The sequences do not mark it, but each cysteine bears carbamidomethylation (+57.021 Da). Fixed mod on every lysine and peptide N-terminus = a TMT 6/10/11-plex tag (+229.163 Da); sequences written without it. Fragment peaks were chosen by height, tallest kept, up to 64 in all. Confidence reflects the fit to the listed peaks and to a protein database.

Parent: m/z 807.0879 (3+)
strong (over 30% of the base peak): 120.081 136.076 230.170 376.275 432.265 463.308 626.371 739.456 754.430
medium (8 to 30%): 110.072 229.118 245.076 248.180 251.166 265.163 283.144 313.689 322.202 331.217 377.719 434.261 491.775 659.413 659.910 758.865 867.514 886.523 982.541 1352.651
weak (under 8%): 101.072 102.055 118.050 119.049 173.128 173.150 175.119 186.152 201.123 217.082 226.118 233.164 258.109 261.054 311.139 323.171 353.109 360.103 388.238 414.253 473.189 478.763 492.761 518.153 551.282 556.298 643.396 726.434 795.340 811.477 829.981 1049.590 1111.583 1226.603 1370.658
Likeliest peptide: TTPPQLDEDGSYFLYSK
Assignment confidence: 0.99
Lower-ranked matches: n/a
PTMs: only the fixed ones; Formula: C105[13C]8H169N21[15N]2O35; Bond coverage: 14 of 16; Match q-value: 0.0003; Observed mass: 2418.242 Da
Peak annotations: y1 376.275, y2 463.308, y3²⁺ 313.689, y4 739.456, y5 886.523, y6 1049.590, b1 331.217, b2 432.265, b4 626.371, b5 754.430, b6 867.514, b7 982.541, b8 1111.583, b9 1226.603, b11 1370.658, b2-H2O 414.253, b11-H2O 1352.651, a5 726.434, internal LD-CO 201.123, internal DE-CO 217.082, internal PQ 226.118, internal LD 229.118, internal DE 245.076, internal YF-CO 283.144, internal YF 311.139, internal PPQ 323.171, internal DED 360.103, internal LDED 473.189, internal PPQLD 551.282, Q immonium 101.072, E immonium 102.055, F immonium 120.081, Y immonium 136.076, tag ion 230.170

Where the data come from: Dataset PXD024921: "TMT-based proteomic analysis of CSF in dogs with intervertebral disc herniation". The sample was obtained from Canis lupus familiaris. Recorded for this sample: material: cerebrospinal fluid; multiplexed groups: intervertebral disc herniation and healthy control, with pooled internal standard. Cleavage enzyme: trypsin. These spectra were measured on Q Exactive Plus.